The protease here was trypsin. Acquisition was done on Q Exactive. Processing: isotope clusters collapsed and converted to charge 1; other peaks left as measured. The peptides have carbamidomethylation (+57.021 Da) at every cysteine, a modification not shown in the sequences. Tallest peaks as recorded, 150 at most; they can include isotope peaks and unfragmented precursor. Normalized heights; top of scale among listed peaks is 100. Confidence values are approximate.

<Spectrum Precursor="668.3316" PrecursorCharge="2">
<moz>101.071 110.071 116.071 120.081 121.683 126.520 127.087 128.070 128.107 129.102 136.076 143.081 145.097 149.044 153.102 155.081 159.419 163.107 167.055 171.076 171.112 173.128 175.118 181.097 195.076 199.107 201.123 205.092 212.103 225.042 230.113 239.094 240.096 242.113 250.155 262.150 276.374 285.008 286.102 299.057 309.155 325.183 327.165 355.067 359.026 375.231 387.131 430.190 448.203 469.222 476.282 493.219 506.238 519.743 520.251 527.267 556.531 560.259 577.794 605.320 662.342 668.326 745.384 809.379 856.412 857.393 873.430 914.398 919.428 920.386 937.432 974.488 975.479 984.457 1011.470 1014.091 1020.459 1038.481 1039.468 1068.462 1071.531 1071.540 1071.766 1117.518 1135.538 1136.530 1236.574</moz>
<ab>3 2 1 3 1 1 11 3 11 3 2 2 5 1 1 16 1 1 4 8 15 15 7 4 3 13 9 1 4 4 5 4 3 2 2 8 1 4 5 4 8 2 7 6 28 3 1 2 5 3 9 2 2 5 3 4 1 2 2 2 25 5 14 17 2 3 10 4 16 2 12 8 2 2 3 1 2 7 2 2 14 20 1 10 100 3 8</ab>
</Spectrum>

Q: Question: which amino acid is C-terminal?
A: Arginine [R].

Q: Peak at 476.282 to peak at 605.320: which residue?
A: They sit 129.038 apart, and that matches glutamate (E) (residue mass 129.043).

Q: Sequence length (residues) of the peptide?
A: 12 residues in total.

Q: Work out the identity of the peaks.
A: 175.118 [y1], 262.150 [y2], 375.231 [y3], 476.282 [y4], 605.320 [y5], 662.342 [y6], 809.379 [y7], 937.432 [y8], 469.222 [y8 2+], 1038.481 [y9], 519.743 [y9 2+], 1135.538 [y10], 1236.574 [y11], 201.123 [b2], 745.384 [y7-CH4SO], 919.428 [y8-H2O], 974.488 [y9-CH4SO], 1020.459 [y9-H2O], 1071.540 [y10-CH4SO], 1117.518 [y10-H2O], 173.128 [a2], 668.326 [parent 2+], 171.112 [internal TP-CO], 181.097 [internal TP-H2O], 199.107 [internal TP], 212.103 [internal TQ-H2O], 230.113 [internal TQ], 309.155 [internal PTQ-H2O], 327.165 [internal PTQ], 101.071 [immonium Q]

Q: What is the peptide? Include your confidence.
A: VTPTQM[+15.9949]GETLSR
Probability correct: 99%